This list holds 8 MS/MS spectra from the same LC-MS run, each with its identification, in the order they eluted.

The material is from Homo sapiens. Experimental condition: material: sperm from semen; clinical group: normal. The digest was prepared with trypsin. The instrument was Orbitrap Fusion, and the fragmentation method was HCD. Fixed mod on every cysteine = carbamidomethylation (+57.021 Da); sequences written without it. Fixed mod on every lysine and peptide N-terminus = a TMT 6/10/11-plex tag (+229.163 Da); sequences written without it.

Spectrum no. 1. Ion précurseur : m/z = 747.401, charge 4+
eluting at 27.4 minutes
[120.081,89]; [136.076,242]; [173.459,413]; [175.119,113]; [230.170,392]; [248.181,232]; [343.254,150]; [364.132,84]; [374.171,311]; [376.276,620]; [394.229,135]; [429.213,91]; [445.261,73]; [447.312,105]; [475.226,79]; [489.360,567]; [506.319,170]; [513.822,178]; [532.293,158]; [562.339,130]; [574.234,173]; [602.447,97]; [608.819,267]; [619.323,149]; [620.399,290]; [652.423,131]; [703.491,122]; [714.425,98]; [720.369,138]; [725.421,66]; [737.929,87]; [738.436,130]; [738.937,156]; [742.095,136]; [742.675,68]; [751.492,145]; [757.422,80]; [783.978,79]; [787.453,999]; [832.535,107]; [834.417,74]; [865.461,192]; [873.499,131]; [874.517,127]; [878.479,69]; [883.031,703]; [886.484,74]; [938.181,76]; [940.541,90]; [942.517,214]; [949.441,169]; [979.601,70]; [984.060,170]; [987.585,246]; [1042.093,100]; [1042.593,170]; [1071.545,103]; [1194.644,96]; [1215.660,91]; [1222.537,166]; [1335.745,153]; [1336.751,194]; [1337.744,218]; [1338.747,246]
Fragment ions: 376.276 -> y1 +K, 489.360 -> y2 +I, 602.447 -> y3 +L, 703.491 -> y4 +T, 832.535 -> y5 +E, 979.601 -> y6 +F, 783.978 -> y9^2+ +TKE, 883.031 -> y11^2+ +PT, 940.541 -> y12^2+ +D, 984.060 -> y13^2+ +S, 445.261 -> b3 +GAS, 532.293 -> b4 +S, 619.323 -> b5 +S, 720.369 -> b6 +T, 834.417 -> b7 +N, 949.441 -> b8 +D, 1222.537 -> b11 +ASD, 874.517 -> y11-NH3^2+, 120.081 -> F immonium, 230.170 -> tag ion
Proposed peptide: GASSSTNDASDPTTKEFETLIK
How sure: 0.99
Runners-up: none close

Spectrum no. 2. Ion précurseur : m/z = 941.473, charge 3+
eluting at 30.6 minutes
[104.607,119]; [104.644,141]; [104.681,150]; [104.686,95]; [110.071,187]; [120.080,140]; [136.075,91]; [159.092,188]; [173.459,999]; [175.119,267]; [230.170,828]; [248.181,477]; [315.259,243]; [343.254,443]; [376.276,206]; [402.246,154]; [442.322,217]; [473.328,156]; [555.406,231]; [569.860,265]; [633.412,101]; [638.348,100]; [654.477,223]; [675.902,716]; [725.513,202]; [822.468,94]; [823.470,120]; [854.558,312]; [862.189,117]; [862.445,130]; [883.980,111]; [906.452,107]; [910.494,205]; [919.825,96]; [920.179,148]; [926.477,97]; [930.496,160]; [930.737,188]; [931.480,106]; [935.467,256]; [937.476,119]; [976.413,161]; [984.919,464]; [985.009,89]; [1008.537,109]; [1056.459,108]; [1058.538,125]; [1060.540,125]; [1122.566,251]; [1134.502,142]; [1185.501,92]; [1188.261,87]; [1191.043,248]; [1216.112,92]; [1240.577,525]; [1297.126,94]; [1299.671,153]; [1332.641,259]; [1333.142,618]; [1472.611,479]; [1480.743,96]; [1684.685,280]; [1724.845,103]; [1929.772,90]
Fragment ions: 175.119 -> y1 +R, 1056.459 -> y8, 1185.501 -> y9 +E, 1472.611 -> y12 +ASE, 1684.685 -> y14 +PD, 984.919 -> y16^2+ +QR, 1134.502 -> y19^2+ +VAE, 1191.043 -> y20^2+ +L, 1240.577 -> y21^2+ +V, 343.254 -> b1 +I, 442.322 -> b2 +V, 555.406 -> b3 +L, 654.477 -> b4 +V, 725.513 -> b5 +A, 854.558 -> b6 +E, 569.860 -> b8^2+ +QR, 675.902 -> b10^2+ +PD, 883.980 -> b14^2+, 985.009 -> b16^2+ +DS, 1058.538 -> b17^2+ +F, 1122.566 -> b18^2+ +Q, 976.413 -> y16-NH3^2+, 315.259 -> a1, 935.467 -> precursor-H2O^3+, 120.080 -> F immonium, 159.092 -> W immonium, 230.170 -> tag ion
Proposed peptide: IVLVAEQRPDASEEDSFQWMSR
How sure: 0.99
Runners-up: none close

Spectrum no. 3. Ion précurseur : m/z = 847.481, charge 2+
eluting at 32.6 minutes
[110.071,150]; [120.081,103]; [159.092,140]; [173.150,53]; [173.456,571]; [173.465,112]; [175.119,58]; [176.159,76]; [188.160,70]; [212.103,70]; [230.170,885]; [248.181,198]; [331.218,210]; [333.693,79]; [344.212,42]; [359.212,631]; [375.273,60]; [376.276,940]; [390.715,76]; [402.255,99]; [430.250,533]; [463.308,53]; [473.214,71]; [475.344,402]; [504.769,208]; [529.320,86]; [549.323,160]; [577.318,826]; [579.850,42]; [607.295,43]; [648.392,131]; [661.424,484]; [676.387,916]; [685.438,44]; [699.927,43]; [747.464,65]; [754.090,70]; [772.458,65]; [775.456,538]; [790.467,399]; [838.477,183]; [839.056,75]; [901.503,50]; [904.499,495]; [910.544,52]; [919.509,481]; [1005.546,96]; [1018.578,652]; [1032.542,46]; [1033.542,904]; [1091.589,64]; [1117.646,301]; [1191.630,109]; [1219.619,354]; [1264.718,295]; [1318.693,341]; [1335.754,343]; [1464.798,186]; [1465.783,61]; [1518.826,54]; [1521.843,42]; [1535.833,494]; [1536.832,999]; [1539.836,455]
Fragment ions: 376.276 -> y1 +K, 475.344 -> y2 +V, 661.424 -> y3 +W, 790.467 -> y4 +E, 919.509 -> y5 +E, 1018.578 -> y6 +V, 1117.646 -> y7 +V, 1264.718 -> y8 +F, 1335.754 -> y9 +A, 359.212 -> b1 +E, 430.250 -> b2 +A, 577.318 -> b3 +F, 676.387 -> b4 +V, 775.456 -> b5 +V, 904.499 -> b6 +E, 1033.542 -> b7 +E, 1219.619 -> b8 +W, 1318.693 -> b9 +V, 772.458 -> y4-H2O, 901.503 -> y5-H2O, 331.218 -> a1, 402.255 -> a2, 549.323 -> a3, 648.392 -> a4, 747.464 -> a5, 1005.546 -> a7, 1191.630 -> a8, 838.477 -> precursor-H2O^2+, 120.081 -> F immonium, 159.092 -> W immonium, 230.170 -> tag ion
Proposed peptide: EAFVVEEWVK
How sure: 0.99
Runners-up: none close

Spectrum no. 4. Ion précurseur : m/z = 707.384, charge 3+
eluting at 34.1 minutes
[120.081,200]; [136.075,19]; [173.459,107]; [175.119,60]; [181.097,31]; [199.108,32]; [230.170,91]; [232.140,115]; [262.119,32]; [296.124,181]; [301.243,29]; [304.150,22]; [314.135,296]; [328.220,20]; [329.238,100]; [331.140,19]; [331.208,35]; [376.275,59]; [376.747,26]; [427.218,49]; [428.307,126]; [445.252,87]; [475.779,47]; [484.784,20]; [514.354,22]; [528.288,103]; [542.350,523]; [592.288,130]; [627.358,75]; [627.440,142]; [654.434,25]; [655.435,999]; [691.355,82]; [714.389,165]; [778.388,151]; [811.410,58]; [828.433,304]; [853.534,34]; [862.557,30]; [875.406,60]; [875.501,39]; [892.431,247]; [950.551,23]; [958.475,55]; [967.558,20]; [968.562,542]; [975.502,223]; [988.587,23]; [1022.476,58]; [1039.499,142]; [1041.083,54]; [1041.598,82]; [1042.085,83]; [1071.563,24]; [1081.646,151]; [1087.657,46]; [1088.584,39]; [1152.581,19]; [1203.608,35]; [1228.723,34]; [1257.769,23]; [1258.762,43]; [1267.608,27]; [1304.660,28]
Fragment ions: 175.119 -> y1 +R, 232.140 -> y2 +G, 331.208 -> y3 +V, 445.252 -> y4 +N, 592.288 -> y5 +M[+15.9949], 691.355 -> y6 +V, 778.388 -> y7 +S, 892.431 -> y8 +N, 1039.499 -> y9 +F, 1152.581 -> y10 +L, 1267.608 -> y11 +D, 329.238 -> b1 +V, 428.307 -> b2 +V, 542.350 -> b3 +N, 655.435 -> b4 +L, 853.534 -> b6 +PT, 968.562 -> b7 +D, 1081.646 -> b8 +L, 1228.723 -> b9 +F, 528.288 -> y5-CH4SO, 627.358 -> y6-CH4SO, 714.389 -> y7-CH4SO, 828.433 -> y8-CH4SO, 875.406 -> y8-NH3, 975.502 -> y9-CH4SO, 1022.476 -> y9-NH3, 1088.584 -> y10-CH4SO, 1203.608 -> y11-CH4SO, 1304.660 -> y12-CH4SO, 950.551 -> b7-H2O, 301.243 -> a1, 514.354 -> a3, 627.440 -> a4, 181.097 -> internal-PT-H2O, 199.108 -> internal-PT, 262.119 -> internal-FN, 296.124 -> internal-PTD-H2O, 314.135 -> internal-PTD, 427.218 -> internal-LPTD, 120.081 -> F immonium, 230.170 -> tag ion
Proposed peptide: VVNLPTDLFNSVM[+15.9949]NVGR
How sure: 0.99
Runners-up: none close

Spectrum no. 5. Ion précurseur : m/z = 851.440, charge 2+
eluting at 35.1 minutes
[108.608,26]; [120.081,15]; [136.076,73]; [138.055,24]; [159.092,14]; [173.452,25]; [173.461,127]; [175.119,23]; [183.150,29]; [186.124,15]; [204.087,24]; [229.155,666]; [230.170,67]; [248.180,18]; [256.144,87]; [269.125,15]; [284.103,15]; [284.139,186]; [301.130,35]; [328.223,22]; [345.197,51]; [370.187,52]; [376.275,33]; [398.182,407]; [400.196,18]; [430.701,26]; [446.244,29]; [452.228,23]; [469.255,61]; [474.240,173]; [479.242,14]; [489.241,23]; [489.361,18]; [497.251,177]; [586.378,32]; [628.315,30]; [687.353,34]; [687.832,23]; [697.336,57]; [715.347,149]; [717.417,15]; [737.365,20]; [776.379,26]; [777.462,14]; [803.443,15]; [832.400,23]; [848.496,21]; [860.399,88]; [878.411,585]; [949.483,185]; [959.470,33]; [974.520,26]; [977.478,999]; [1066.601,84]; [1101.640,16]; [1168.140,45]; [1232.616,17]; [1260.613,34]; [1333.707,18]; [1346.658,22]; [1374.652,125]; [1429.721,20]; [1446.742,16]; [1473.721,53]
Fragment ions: 229.155 -> y2 +PI, 328.223 -> y3 +V, 345.197 -> b1 +D, 474.240 -> b2 +E, 628.315 -> b4 +PG, 715.347 -> b5 +S, 878.411 -> b6 +Y, 977.478 -> b7 +V, 1260.613 -> b9 +PW, 1374.652 -> b10 +N, 1473.721 -> b11 +V, 697.336 -> b5-H2O, 860.399 -> b6-H2O, 959.470 -> b7-H2O, 446.244 -> a2, 687.353 -> a5, 949.483 -> a7, 1232.616 -> a9, 1346.658 -> a10, 256.144 -> internal-PW-CO, 284.139 -> internal-PW, 301.130 -> internal-WN, 398.182 -> internal-PWN, 400.196 -> internal-WNV, 497.251 -> internal-VPWN, 136.076 -> Y immonium, 159.092 -> W immonium, 230.170 -> tag ion
Proposed peptide: DEPGSYVPWNVPI
How sure: 0.99
Runners-up: none close

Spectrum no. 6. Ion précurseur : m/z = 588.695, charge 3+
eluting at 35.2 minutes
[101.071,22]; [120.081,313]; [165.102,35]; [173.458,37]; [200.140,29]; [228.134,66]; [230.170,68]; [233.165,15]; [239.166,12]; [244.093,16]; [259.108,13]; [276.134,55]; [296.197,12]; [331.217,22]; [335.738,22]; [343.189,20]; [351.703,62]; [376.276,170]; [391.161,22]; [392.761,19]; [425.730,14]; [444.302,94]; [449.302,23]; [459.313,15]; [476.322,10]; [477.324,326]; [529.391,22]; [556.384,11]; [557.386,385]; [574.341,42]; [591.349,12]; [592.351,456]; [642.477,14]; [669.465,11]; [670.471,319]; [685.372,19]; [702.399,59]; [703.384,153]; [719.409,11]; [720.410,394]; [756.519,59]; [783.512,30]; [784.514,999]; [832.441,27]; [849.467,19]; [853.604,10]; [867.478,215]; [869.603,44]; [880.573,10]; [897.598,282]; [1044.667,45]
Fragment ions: 376.276 -> y1 +K, 477.324 -> y2 +T, 239.166 -> y2^2+, 592.351 -> y3 +D, 720.410 -> y4 +Q, 867.478 -> y5 +F, 331.217 -> b1 +T, 444.302 -> b2 +L, 557.386 -> b3 +L, 670.471 -> b4 +L, 784.514 -> b5 +N, 897.598 -> b6 +I, 1044.667 -> b7 +F, 459.313 -> y2-H2O, 574.341 -> y3-H2O, 702.399 -> y4-H2O, 703.384 -> y4-NH3, 351.703 -> y4-H2O^2+, 849.467 -> y5-H2O, 425.730 -> y5-NH3^2+, 880.573 -> b6-NH3, 529.391 -> a3, 642.477 -> a4, 756.519 -> a5, 869.603 -> a6, 200.140 -> internal-LN-CO, 228.134 -> internal-LN, 244.093 -> internal-QD, 276.134 -> internal-FQ, 391.161 -> internal-FQD, 101.071 -> Q immonium, 120.081 -> F immonium, 230.170 -> tag ion
Proposed peptide: TLLLNIFQDTK
How sure: 0.99
Runners-up: none close

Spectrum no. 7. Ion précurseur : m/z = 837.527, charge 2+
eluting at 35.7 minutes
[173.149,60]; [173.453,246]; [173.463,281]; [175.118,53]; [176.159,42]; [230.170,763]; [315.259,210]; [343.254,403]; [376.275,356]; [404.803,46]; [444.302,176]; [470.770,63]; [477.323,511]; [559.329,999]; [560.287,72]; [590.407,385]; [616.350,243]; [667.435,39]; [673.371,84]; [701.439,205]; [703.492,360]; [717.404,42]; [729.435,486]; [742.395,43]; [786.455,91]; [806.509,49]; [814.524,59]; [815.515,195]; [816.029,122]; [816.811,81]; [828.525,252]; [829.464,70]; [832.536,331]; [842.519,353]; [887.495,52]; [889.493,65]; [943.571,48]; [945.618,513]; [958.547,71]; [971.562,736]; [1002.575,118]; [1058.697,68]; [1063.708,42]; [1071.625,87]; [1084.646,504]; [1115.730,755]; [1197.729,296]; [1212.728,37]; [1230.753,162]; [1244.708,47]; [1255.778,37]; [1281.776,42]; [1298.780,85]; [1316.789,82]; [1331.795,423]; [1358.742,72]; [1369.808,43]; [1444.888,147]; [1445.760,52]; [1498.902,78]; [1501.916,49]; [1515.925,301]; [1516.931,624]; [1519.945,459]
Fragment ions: 376.275 -> y1 +K, 477.323 -> y2 +T, 590.407 -> y3 +I, 703.492 -> y4 +I, 832.536 -> y5 +E, 945.618 -> y6 +L, 1058.697 -> y7 +I, 1115.730 -> y8 +G, 1230.753 -> y9 +D, 1331.795 -> y10 +T, 343.254 -> b1 +L, 444.302 -> b2 +T, 559.329 -> b3 +D, 616.350 -> b4 +G, 729.435 -> b5 +I, 842.519 -> b6 +L, 971.562 -> b7 +E, 1084.646 -> b8 +I, 1197.729 -> b9 +I, 1298.780 -> b10 +T, 814.524 -> y5-H2O, 815.515 -> y5-NH3, 315.259 -> a1, 701.439 -> a5, 943.571 -> a7, 828.525 -> precursor-H2O^2+, 230.170 -> tag ion
Proposed peptide: LTDGILEIITK
How sure: 0.99
Runners-up: none close

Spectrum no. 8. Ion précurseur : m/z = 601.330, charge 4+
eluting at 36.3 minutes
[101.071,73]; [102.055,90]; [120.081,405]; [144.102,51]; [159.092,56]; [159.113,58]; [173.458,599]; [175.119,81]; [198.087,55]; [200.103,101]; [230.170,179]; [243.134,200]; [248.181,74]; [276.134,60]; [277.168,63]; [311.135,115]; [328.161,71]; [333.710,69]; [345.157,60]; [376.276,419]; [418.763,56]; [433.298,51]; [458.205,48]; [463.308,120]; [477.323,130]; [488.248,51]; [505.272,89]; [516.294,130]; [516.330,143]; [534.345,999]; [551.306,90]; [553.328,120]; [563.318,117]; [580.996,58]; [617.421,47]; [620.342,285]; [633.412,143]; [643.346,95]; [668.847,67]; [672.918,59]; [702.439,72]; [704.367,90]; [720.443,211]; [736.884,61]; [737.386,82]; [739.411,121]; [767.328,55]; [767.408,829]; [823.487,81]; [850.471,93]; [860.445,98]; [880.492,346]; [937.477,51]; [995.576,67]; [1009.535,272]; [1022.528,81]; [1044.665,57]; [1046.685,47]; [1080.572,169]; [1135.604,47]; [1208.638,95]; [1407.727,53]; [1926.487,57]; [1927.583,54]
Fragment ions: 376.276 -> y1 +K, 477.323 -> y2 +T, 534.345 -> y3 +G, 633.412 -> y4 +V, 720.443 -> y5 +S, 995.576 -> y7 +FQ, 563.318 -> b2 +WF, 620.342 -> b3 +G, 767.408 -> b4 +F, 880.492 -> b5 +L, 1009.535 -> b6 +E, 1080.572 -> b7 +A, 1208.638 -> b8 +Q, 1407.727 -> b10 +QA, 516.330 -> y3-H2O, 702.439 -> y5-H2O, 739.411 -> a4, 200.103 -> internal-AQ, 243.134 -> internal-LE, 276.134 -> internal-FQ, 328.161 -> internal-AQQ, 101.071 -> Q immonium, 102.055 -> E immonium, 120.081 -> F immonium, 159.092 -> W immonium, 230.170 -> tag ion
Proposed peptide: WFGFLEAQQAFQSVGTK
How sure: 0.99
Runners-up: none close